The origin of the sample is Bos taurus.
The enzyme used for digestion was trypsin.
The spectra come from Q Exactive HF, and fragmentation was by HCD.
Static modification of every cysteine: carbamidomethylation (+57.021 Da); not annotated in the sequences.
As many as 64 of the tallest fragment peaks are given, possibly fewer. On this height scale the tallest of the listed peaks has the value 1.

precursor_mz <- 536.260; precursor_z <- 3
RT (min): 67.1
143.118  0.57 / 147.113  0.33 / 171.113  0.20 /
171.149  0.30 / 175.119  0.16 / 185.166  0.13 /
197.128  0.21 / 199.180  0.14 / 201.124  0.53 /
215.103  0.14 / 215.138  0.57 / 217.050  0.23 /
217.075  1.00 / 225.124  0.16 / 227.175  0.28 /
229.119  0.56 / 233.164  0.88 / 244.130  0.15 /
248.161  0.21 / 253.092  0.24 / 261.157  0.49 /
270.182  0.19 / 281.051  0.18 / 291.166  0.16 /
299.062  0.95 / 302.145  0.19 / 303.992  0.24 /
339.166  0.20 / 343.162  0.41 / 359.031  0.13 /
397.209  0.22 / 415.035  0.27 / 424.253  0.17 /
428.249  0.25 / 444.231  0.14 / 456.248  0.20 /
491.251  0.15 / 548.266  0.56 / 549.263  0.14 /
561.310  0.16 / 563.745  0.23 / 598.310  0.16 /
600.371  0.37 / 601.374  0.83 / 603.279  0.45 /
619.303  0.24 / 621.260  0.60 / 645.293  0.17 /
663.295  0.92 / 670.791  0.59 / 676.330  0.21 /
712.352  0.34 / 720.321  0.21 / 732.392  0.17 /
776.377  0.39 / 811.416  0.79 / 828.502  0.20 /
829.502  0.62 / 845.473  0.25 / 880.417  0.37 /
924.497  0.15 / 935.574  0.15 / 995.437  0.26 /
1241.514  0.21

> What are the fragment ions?
147.113 y(1) +K, 261.157 y(2) +N, 491.251 y(4) +TE, 548.266 y(5) +G, 663.295 y(6) +D, 776.377 y(7) +L, 229.119 b(2) +LD, 343.162 b(3) +N, 456.248 b(4) +L, 603.279 b(5) +M[+15.9949], 244.130 y(2)-17, 645.293 y(6)-18, 201.124 a(2), 428.249 a(4)

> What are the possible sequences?
LDNLM[+15.9949]LDLDGTENK, probability 99%
Likely interfering peptide: GLVVDMDGFDEERK [z=3] - 171.113 b(2), 270.182 b(3), 676.330 y(5), 880.417 y(7), 995.437 y(8), 1241.514 y(10)